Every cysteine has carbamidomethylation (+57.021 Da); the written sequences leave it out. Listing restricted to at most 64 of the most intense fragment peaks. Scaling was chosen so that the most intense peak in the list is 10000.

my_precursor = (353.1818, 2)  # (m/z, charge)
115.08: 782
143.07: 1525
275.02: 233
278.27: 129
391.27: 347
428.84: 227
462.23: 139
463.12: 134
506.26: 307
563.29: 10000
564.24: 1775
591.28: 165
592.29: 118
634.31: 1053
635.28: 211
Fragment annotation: 115.08 a(2); 143.07 b(2); 391.27 y(3); 462.23 b(5); 506.26 y(4); 563.29 y(5); 564.24 y(5) iso1; 634.31 y(6); 635.28 y(6) iso1
Peptide candidates: {"AAGDFPK": "99%"}
Monoisotopic mass: 704.3493 Da; Cleavages seen: 5 of 6; Protein: Probable O-linked GlcNAc transferase (Bd3840, Q6MGT2); Protein positions: 336-342; Taxon: Bdellovibrio bacteriovorus; Order taken from the database: P6-K7

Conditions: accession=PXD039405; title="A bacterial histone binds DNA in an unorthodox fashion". Sample details: organism: Bdellovibrio bacteriovorus; material: cells; extract: sucrose gradient top fraction (soluble cytosolic proteins); method: LTQ Orbitrap Velos, CID, 120 min stepped gradient. Enzyme: trypsin. Tandem mass spectra were obtained by CID. Low-resolution MS/MS; allow 0.5 m/z on fragment masses.